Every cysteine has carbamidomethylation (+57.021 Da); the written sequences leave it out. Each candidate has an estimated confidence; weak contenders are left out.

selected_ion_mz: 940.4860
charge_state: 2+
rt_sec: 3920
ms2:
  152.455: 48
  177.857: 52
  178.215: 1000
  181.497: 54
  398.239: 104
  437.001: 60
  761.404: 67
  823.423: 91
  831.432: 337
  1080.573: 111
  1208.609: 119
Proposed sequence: AFPNK(gg)QGYVLSSIEGR, probability 0.90
Modifications: a diglycine remnant of ubiquitin on K5; Chemical formula: C83H130N24O26; Calculated monoisotopic mass: 1878.9588 Da; Mass error: -0.7 ppm; Share of listed intensity explained: 31%; Bond coverage: 4 of 15
Fragment ions:
y7	761.404
y10 +GYV	1080.573
y11 +Q	1208.609
y14++ +PNK(gg)	831.432

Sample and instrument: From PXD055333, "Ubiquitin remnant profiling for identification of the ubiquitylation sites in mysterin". Organism(s): Homo sapiens. The sample was digested using trypsin. Instrument: Orbitrap Fusion Lumos (fragmentation by HCD).